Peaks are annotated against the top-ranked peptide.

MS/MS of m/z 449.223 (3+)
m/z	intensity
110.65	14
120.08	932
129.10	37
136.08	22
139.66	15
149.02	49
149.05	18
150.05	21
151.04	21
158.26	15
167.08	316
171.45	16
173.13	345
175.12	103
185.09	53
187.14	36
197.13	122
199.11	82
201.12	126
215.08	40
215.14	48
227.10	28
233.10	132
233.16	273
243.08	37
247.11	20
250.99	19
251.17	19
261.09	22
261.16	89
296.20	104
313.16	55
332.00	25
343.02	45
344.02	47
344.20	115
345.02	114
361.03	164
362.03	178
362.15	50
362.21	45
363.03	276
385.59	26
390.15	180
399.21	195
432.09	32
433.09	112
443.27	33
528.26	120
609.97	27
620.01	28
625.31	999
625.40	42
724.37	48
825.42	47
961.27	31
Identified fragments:
ion	m/z
y1 +R	175.12
y3 +SH	399.21
y4 +E	528.26
y5 +P	625.31
y5^2+	313.16
y6 +V	724.37
y7 +T	825.42
b2 +EM	261.09
b2-H2O	243.08
b3-H2O	390.15
a2	233.10
int(TV-CO)	173.13
int(LT-CO)	187.14
int(VP)	197.13
int(PE-CO)	199.11
int(TV)	201.12
int(LT)	215.14
int(PE)	227.10
int(FL-CO)	233.16
int(FL)	261.16
int(FLT-H2O)	344.20
int(FLT)	362.21
imm. F	120.08
Best hit: EMFLTVPESHR
Confidence: 99%
Lower-ranked matches: n/a
Modified residues: none
Theoretical neutral mass: 1344.6496 Da
Intensity explained: 67%
Bonds covered: 7 of 10
Source protein: Cerebellar degeneration-related protein 2 (CDR2, Q01850)
Position in protein: 293-303
Measured neutral mass: 1344.647 Da

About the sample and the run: This sample is of Homo sapiens origin. The fragmentation method was HCD.